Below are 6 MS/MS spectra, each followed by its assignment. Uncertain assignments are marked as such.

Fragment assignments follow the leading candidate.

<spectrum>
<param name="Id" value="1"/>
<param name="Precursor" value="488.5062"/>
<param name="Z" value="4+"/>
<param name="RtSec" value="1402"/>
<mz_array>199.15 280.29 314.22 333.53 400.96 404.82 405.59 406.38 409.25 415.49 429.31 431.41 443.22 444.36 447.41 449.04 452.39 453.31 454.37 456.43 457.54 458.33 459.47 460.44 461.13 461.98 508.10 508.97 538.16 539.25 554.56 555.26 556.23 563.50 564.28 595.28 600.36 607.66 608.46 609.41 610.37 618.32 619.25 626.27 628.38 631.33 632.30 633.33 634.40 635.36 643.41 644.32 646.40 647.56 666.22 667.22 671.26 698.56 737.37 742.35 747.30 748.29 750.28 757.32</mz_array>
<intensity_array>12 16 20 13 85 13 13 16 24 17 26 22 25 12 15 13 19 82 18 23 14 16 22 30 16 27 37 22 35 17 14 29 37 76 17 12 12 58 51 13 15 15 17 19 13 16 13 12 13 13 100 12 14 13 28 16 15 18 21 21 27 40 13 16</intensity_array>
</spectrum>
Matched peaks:
643.41  y11 2+
607.66  y10 2+
508.10  y8 2+
556.23  y4
538.16  b4
443.22  y3
409.25  b3
742.35  y6
737.37  b6
314.22  y2
698.56  b12 2+ or y12-H2O 2+
280.29  b2
671.26  y5
404.82  b7 2+
Top candidate: R(+10.01)LEEQAAQHK(+8.01)ADIEER(+10.01)
Reliability: almost certain, 99%
Order not fixed by the main ion series: R1-L2, H9-K10, E15-R16

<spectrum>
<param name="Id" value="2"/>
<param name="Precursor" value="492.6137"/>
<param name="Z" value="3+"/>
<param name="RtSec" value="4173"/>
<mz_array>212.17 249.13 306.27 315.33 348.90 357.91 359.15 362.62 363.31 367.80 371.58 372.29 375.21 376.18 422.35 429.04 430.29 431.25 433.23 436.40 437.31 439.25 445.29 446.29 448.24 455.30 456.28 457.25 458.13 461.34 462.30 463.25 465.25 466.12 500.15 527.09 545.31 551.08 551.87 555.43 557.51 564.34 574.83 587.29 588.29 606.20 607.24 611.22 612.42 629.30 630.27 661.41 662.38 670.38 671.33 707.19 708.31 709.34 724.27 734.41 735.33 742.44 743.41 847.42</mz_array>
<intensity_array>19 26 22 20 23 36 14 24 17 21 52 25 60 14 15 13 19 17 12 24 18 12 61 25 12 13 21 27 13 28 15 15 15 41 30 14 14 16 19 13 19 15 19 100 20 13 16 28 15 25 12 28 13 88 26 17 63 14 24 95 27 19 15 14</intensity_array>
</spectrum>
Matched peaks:
587.29  y5
734.41  y6
670.38  y11 2+
445.29  b7 2+
375.21  y3
371.58  b6 2+
500.15  b4
661.41  b11 2+ or y11-H2O 2+
457.25  y4-NH3
735.33  y6 M+1
629.30  b5
456.28  y4-H2O
367.80  y6 2+
588.29  y5 M+1
315.33  b5 2+
212.17  y2
742.44  b6
557.51  y9 2+
847.42  y7
376.18  y3 M+1
630.27  b5 M+1
Top candidate: K(+8.01)PEHELFLVYGK(+8.01)
Reliability: almost certain, 99%
Order not fixed by the main ion series: P2-E3, L8-V9, G11-K12

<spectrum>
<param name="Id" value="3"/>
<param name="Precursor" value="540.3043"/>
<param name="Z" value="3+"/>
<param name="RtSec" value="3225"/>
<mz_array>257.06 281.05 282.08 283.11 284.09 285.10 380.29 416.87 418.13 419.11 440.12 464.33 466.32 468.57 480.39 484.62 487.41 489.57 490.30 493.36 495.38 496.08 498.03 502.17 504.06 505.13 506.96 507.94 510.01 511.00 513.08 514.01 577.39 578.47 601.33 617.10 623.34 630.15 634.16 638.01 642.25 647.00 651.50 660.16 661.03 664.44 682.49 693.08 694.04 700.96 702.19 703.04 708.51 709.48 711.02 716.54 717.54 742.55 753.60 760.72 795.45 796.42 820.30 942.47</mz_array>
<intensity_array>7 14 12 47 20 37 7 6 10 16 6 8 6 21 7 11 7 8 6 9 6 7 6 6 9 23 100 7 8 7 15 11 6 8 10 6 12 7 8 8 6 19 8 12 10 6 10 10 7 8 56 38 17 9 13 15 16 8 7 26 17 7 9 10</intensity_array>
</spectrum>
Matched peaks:
760.72  y13 2+
647.00  y11 2+
716.54  y5
711.02  y12 2+
601.33  y4
493.36  y8 2+
464.33  b4
578.47  y10 2+
510.01  b10 2+
577.39  b5
Top candidate: VVQHLGPATDFYK(+8.01)K(+8.01)
Reliability: almost certain, 99%
Order not fixed by the main ion series: P7-T9, F11-K14

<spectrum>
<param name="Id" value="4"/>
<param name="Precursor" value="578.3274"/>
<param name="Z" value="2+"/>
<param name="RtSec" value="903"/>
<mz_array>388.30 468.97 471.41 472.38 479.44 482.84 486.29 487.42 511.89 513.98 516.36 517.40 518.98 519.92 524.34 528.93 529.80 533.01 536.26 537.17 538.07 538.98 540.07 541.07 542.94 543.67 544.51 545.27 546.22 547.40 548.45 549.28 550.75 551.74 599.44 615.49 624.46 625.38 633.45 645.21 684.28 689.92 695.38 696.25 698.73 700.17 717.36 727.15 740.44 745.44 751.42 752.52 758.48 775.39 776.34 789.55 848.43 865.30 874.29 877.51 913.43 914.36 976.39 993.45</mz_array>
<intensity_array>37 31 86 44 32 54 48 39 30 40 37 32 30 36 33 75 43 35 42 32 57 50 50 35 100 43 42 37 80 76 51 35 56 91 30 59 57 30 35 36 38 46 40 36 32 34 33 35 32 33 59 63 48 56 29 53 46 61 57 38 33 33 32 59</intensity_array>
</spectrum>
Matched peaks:
865.30  y7
993.45  y8
751.42  y6
874.29  b7
775.39  b6
776.34  b6 M+1
Top candidate: R(+6.02)QNPC(+57.02)LVTR(+6.02)
Reliability: about even, 60%

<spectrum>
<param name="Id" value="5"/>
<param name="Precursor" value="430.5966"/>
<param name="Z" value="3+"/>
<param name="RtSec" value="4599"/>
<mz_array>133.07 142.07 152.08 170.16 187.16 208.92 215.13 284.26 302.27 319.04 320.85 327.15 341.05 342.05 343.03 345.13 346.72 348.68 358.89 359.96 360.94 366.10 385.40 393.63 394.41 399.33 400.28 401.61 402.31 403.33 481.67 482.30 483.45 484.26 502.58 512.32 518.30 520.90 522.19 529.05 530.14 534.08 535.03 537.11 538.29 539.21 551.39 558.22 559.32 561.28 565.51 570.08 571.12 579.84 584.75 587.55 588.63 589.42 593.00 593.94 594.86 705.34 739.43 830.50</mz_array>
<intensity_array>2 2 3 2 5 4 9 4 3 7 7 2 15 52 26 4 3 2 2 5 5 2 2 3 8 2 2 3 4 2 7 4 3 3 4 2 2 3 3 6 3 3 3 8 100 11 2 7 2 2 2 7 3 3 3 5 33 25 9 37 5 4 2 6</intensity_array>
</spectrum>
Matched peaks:
538.29  y9 2+
342.05  y6 2+
588.63  y10 2+
215.13  b2
830.50  y7
187.16  a2
133.07  y1-H2O
Top candidate: LTLK(+4.03)FIC(+57.02)TTGK(+4.03)
Reliability: highly likely, 95%
Order not fixed by the main ion series: L3-K4, I6-K11

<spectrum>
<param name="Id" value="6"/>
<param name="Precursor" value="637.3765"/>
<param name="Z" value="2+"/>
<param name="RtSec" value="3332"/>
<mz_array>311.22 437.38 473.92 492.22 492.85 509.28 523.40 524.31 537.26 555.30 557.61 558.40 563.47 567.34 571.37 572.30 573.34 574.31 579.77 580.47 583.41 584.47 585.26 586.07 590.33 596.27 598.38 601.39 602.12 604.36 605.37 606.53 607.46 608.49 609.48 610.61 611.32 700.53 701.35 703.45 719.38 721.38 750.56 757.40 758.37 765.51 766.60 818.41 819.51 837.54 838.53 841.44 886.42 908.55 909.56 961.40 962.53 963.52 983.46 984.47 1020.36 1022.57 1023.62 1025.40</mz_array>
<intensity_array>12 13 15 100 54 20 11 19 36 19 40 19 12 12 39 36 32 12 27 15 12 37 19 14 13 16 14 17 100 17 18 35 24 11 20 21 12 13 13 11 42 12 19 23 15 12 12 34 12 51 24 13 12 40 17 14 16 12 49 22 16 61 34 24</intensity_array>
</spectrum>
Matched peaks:
1022.57  y9
837.54  y7
908.55  y8
1023.62  y9 M+1
838.53  y7 M+1
509.28  y4
524.31  b5
750.56  y6
909.56  y8 M+1
437.38  b4
765.51  b7
Top candidate: DK(+8.01)NASLQLLQK(+8.01)
Reliability: almost certain, 99%
Order not fixed by the main ion series: D1-K2, L6-Q7, L8-K11

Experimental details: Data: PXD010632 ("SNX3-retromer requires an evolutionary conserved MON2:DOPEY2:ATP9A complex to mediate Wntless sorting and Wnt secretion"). Derived from Homo sapiens. Sample conditions: strain: RPE-1; material: cell lysate; extract: GFP nanotrap immunoprecipitation; silac channels: GFP (light), GFP-SNX3 (medium), GFP-SNX12 (heavy). Enzymatic digestion was performed using trypsin. MS instrument: LTQ Orbitrap Velos | fragmentation: CID. Fragment masses are of low resolution, good to about 0.5 m/z.